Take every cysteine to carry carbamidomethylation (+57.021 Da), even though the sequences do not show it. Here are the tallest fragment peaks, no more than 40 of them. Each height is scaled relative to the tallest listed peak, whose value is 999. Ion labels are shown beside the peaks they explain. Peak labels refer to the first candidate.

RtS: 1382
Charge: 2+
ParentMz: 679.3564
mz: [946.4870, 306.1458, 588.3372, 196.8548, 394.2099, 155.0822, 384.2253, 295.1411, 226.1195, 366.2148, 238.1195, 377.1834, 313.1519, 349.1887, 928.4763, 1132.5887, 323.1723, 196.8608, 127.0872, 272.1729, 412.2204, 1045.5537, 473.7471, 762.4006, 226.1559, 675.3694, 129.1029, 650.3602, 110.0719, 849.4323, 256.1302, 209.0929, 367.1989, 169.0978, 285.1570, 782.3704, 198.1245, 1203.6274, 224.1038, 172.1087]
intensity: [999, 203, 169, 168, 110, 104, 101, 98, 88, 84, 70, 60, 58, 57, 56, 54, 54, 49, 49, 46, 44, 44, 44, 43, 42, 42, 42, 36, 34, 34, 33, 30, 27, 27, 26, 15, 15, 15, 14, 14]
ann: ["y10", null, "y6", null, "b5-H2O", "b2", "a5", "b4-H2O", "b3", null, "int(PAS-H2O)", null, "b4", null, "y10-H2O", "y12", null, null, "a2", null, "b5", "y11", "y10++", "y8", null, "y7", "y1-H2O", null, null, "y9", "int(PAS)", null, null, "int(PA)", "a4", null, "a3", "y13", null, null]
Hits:
  GPASVPSSSPGTSVK: 99%
Molecular formula: C57H96N16O22 | Precursor mass error: +7.2 ppm | Share of listed intensity explained: 72% | Taxon: Homo sapiens | Observed mass: 1356.698 Da | Residues whose order the peaks leave open: G1-P2, P10-K15

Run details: Biological source: Homo sapiens. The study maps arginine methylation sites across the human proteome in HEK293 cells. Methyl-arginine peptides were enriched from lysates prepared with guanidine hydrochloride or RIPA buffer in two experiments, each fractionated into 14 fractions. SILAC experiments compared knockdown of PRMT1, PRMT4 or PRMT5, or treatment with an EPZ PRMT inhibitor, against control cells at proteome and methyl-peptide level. Sample details: strain: HEK293; material: cells; fraction: 13. Peptides were fragmented with HCD.